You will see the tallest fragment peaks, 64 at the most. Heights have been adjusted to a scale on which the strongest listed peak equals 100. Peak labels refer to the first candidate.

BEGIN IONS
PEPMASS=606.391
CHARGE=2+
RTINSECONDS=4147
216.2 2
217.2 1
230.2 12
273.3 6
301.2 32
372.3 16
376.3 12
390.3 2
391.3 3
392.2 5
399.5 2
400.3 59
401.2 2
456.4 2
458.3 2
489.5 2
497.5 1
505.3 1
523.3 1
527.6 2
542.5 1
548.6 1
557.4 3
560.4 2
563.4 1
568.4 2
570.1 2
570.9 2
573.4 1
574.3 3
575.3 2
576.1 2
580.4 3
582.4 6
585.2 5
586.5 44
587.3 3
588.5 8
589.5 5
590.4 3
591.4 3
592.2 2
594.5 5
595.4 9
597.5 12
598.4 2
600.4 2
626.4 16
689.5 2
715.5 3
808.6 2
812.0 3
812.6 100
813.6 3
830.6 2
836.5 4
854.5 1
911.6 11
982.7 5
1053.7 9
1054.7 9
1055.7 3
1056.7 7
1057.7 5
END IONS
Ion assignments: 273.3 (a(1)); 301.2 (b(1)); 372.3 (a(2)); 376.3 (y(1)); 400.3 (b(2)); 401.2 (b(2) M+1); 489.5 (y(2)); 586.5 (y(3)); 587.3 (y(3) M+1); 597.5 (prec-18(2+)); 626.4 (b(4)); 715.5 (y(4)); 812.6 (y(5)); 813.6 (y(5) M+1); 836.5 (b(6)); 911.6 (y(6))
Potential peptides:
* [+229.1629]-AVPEPLK[+229.1629] - very strong, 99%
Share of listed intensity explained: 67% | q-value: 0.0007 | Measured neutral mass: 1210.767 Da

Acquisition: The sample was obtained from Homo sapiens. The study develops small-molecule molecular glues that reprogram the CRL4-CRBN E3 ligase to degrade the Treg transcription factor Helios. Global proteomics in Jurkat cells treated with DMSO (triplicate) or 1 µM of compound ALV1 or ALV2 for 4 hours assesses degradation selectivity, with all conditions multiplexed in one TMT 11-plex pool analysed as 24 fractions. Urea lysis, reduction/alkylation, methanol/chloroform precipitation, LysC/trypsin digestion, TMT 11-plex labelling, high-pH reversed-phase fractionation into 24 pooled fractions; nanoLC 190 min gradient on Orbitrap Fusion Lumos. The proteins underwent trypsin digestion. The measurements used Orbitrap Fusion Lumos as the mass spectrometer and CID for fragmentation. Expect fragment mass errors of up to 0.5 m/z.